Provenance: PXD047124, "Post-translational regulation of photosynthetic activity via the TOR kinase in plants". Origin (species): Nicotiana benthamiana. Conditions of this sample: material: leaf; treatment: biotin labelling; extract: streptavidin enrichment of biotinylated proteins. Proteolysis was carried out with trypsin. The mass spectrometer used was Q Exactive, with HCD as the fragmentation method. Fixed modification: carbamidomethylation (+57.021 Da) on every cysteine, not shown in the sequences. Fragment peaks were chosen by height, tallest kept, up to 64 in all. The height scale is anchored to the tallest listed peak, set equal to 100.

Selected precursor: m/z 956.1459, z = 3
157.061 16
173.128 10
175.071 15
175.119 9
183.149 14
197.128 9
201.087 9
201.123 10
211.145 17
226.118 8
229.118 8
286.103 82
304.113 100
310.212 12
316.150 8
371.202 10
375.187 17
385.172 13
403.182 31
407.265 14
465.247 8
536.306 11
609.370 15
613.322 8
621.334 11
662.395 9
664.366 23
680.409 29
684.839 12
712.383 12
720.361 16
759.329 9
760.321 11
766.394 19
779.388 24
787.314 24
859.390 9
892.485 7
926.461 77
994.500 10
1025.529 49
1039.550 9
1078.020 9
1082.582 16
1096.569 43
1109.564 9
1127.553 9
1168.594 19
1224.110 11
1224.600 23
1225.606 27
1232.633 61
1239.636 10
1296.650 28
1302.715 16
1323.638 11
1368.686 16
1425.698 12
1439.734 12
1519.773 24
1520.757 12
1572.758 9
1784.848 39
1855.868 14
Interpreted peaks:
407.265: y(3)
536.306: y(4)
664.366: y(5)
779.388: y(6)
926.461: y(7)
1025.529: y(8)
1096.569: y(9)
1225.606: y(10)
1296.650: y(11)
1425.698: y(12)
1572.758: y(13)
1784.848: y(15)
1855.868: y(16)
1078.020: y(19)++
1127.553: y(20)++
1232.633: y(22)++
175.071: b(2)
304.113: b(3)
403.182: b(4)
613.322: b(6)
712.383: b(7)
1082.582: b(11)
1224.110: y(22)-NH3++
157.061: b(2)-H2O
286.103: b(3)-H2O
385.172: b(4)-H2O
375.187: a(4)
183.149: internal PL-CO
197.128: internal VP
201.087: internal EA
201.123: internal EV-CO
211.145: internal PL
229.118: internal EV
310.212: internal VPL
316.150: internal SEV
371.202: internal GNKA
609.370: internal PLVGNK
Proposed peptide: SSEVPLVGNKAPDFEAEAVFDQEFIK
Assignment confidence: confident
Alternative assignments: none close
Chemical formula: C130H196N30O43 | Mass error: +3.0 ppm | Share of listed intensity explained: 71% | Bond coverage: 18 of 25 | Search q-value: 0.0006 | Measured neutral mass: 2865.416 Da | Specificity: one end was not made by the enzyme